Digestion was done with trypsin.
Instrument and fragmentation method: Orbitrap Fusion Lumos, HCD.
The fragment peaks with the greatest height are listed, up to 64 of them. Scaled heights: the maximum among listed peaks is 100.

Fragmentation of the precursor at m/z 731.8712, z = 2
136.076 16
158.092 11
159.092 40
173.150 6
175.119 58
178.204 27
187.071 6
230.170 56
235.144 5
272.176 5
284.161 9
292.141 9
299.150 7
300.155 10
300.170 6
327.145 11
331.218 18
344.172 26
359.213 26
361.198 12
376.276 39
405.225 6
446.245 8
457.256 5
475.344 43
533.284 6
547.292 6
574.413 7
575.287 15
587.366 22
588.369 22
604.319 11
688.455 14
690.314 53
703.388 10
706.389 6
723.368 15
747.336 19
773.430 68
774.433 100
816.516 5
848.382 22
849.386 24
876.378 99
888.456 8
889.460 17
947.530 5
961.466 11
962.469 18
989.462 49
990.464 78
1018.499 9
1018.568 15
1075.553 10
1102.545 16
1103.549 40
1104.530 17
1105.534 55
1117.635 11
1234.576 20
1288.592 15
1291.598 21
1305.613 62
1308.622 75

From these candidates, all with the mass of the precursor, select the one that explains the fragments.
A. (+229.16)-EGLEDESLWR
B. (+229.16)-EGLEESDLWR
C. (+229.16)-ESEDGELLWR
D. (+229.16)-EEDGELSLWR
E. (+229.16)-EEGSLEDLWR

C. A count of matched b and y ions gives 6 for A, 6 for B, 14 for C, 6 for D and 6 for E.

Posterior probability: 99%
Explained peaks: y1-NH3 at 158.092 | imm(W) at 159.092 | y1 at 175.119 | tag ion at 230.170 | int GEL at 300.155 | a1 at 331.218 | y2-NH3 at 344.172 | b1 at 359.213 | y2 at 361.198 | b2 at 446.245 | y3-NH3 at 457.256 | a3 at 547.292 | b3 at 575.287 | y4 at 587.366 | b4 at 690.314 | b5 at 747.336 | y6 at 773.430 | a6 at 848.382 | b6 at 876.378 | y7 at 888.456 | a7 at 961.466 | b7 at 989.462 | b8 at 1102.545 | y9 at 1104.530